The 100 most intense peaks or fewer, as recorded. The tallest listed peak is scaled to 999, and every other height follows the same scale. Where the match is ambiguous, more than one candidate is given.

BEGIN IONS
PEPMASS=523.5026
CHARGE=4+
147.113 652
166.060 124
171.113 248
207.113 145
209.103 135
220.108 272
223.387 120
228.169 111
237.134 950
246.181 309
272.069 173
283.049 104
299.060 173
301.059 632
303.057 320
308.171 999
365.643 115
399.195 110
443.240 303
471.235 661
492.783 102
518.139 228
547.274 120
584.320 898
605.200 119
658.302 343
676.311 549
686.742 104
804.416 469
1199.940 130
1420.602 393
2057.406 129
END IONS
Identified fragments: y1 at 147.11, internal HA at 209.10, y2-H2O at 228.17, b2 at 237.13, y2 at 246.18, b3 at 308.17, y8-H2O^2+ at 443.24, b4 at 471.24, y5 at 547.27, b5 at 584.32, y6-H2O at 658.30, y6 at 676.31, y7 at 804.42
Leading candidate: VHAYLPTC[Carbamidomethyl]MDVKEGDEVK
Certainty: 0.99
Not ruled out: -
PTMs: carbamidomethylation on C8
Theoretical neutral mass: 2089.9813 Da
Share of listed intensity explained: 63%
Protein match: Small ribosomal subunit protein uS17 (rps17p, A0A060HH64)
Protein's organism: Nitrososphaera viennensis
Order taken from the database: V1-H2, P6-V11, G14-E16

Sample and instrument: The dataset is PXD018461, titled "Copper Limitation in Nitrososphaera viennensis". The biological material was derived from Nitrososphaera viennensis EN76. Sample details: strain: EN76; material: cells; treatment: copper limitation (TETA chelator); time: 13 days; extract: TRIzol protein extract. The protein sample was treated with trypsin for digestion. The measurements were made on Q Exactive Plus. These are deconvoluted peaks, so an ion of higher charge, the precursor included, can appear at its 1+ m/z.